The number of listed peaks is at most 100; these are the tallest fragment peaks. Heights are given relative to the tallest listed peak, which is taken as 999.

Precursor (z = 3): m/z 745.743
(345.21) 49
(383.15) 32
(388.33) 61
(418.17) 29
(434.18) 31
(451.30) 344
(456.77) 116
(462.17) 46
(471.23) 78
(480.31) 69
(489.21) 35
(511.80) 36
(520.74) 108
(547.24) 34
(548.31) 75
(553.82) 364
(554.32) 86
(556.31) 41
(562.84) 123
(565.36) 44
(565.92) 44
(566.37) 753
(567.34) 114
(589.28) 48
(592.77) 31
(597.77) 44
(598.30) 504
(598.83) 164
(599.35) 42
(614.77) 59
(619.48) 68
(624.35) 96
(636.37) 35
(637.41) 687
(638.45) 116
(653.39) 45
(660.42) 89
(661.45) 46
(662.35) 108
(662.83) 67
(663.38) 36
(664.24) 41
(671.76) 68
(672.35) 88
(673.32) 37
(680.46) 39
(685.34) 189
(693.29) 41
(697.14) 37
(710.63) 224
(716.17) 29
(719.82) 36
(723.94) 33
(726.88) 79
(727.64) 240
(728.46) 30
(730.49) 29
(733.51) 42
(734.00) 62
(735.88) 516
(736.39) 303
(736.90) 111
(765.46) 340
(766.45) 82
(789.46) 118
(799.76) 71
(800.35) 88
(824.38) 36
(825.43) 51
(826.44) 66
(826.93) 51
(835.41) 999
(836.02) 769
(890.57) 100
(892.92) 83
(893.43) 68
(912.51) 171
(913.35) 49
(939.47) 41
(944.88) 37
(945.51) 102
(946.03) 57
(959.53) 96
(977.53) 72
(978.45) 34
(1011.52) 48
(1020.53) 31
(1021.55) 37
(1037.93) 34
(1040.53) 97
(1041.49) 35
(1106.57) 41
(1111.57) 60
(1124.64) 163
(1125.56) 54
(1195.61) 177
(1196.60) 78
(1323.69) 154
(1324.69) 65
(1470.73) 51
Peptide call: [TMTpro]-ELLETSFAQFQADK[TMTpro] (99%)
Modifications: a TMTpro tag on the N-terminus and a TMTpro tag on K14
Share of listed intensity explained: 62%
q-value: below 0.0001
Neutral mass: 2234.207 Da
Order not shown by the fragments: none
Matched peaks: b12++ 835.41, y2 566.37, y3 637.41, b10++ 735.88, b8++ 598.30, b7-H2O++ 553.82, y1 451.30, y4 765.46, b8 1195.61, y5 912.51, b7 1124.64, b9 1323.69, b7++ 562.84, b4 789.46, y5++ 456.77, y3 M+1 638.45, y2 M+1 567.34, b9++ 662.35, y6++ 520.74, b5 890.57, y6 1040.53, b6-H2O 959.53, b3 660.42, b11++ 800.35, b13++ 892.92, y4 M+1 766.45, b8 M+1 1196.60, y2-H2O 548.31, b6 977.53, b9 M+1 1324.69, y7 1111.57, b7 M+1 1125.56, b10 1470.73, y5 M+1 913.35, b3 M+1 661.45, y7++ 556.31, b7-H2O 1106.57, y6 M+1 1041.49, b6 M+1 978.45, y10++ 723.94, b1 434.18

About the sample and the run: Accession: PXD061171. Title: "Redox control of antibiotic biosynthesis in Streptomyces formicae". Species sampled: Streptomyces formicae. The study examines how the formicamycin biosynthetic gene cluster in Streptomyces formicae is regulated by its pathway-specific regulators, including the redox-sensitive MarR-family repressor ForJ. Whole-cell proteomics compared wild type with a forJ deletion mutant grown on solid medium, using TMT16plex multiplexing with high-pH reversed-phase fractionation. Recorded for this sample: material: whole-cell biomass; medium: SFM agar; time: 5 days growth. Digestion enzyme: trypsin. Instrument: Orbitrap Eclipse; fragmentation: CID. MS2 resolution: low (0.5 m/z tolerance).